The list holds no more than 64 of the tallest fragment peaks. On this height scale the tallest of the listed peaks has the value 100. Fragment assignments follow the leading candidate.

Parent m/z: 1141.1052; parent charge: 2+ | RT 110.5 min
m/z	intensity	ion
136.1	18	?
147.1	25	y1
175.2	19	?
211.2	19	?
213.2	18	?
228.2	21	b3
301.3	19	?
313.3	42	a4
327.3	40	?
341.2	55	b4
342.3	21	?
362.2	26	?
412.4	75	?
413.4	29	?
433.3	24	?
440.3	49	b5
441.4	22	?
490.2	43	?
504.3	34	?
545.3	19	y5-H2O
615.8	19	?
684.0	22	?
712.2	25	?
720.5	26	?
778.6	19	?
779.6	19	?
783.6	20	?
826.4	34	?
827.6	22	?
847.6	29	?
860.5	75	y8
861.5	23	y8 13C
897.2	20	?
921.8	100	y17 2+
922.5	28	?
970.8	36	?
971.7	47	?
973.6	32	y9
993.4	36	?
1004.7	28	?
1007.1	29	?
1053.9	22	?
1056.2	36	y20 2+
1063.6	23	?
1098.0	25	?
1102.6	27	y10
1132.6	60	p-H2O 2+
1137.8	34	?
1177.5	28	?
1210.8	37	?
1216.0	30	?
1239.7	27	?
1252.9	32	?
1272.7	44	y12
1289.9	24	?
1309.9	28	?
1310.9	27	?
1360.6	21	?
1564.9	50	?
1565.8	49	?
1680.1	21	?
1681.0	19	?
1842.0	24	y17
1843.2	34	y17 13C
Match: GIGIVPDELDGLELPVTADVMK
Est. probability: 0.90
Theoretical neutral mass: 2280.1923 Da; Mass error: +1.6 ppm; Explained intensity: 33%

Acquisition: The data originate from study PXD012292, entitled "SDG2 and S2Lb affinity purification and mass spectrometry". Taxonomy: Arabidopsis thaliana. Affinity purification-mass spectrometry was used to identify proteins interacting with the Arabidopsis histone H3K4 methyltransferase SDG2 and the COMPASS-like subunit S2Lb. Immunoprecipitates from myc-SDG2 and S2Lb-GFP expressing seedlings were compared with wild-type seedling controls across biological replicates. Sample conditions: material: seedlings; time: 10 days old. Proteins were subjected to digestion with trypsin. The experiment used Orbitrap Fusion as its mass spectrometer. Fragment tolerance: 0.5 m/z.